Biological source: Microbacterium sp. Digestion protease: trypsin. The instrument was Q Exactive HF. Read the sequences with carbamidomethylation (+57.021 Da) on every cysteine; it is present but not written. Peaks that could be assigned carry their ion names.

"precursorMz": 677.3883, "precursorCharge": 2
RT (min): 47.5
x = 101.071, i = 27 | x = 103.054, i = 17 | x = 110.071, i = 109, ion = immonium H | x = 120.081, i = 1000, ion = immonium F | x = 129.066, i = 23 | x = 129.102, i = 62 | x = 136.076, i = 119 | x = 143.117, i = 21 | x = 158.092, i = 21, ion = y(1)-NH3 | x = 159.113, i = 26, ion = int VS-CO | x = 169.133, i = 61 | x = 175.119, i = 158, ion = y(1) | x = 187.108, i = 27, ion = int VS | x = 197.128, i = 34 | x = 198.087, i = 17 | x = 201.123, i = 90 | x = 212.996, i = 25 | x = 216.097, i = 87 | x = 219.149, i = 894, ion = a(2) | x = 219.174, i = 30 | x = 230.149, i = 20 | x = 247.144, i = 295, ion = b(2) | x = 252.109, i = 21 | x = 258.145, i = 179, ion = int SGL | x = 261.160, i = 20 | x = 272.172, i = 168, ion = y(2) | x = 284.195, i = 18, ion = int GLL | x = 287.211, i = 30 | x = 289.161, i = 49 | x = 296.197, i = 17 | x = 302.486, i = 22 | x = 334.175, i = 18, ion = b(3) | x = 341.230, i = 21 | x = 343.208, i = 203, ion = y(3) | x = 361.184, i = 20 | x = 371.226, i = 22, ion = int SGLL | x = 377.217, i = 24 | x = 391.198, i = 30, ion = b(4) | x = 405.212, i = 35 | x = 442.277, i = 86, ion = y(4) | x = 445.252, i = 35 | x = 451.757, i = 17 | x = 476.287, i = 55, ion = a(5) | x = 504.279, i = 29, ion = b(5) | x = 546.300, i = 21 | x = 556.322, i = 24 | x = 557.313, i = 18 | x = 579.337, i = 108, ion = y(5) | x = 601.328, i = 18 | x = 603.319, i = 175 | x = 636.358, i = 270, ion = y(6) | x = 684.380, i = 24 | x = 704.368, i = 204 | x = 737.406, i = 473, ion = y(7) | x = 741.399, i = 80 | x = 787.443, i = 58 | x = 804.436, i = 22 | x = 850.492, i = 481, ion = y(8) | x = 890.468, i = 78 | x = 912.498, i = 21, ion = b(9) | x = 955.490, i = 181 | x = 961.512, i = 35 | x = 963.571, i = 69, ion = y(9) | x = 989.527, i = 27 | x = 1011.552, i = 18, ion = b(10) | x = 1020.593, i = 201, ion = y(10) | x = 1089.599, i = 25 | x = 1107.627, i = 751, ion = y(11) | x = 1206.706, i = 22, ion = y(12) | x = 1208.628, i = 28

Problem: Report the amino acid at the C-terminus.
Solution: It is arginine (R).

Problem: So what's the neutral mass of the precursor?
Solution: Result 1352.762 Da; calc: (m/z − 1.00728) × 2.

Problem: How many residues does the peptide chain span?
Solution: It contains 13 residues.

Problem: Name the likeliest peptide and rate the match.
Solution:
* FVSGLLTGHVAPR (high, 99%)
Likely co-fragmented peptide: RLASQQGVDLASVTGTGVGGR (3+, m/z 677.03): y(3) 289.161, b(3) 341.230, y(5) 445.252, y(6) 546.300, b(5) 556.322, y(7) 603.319, b(6) 684.380, y(8) 704.368, b(7) 741.399, y(10) 890.468, b(9) 955.490, y(11) 961.512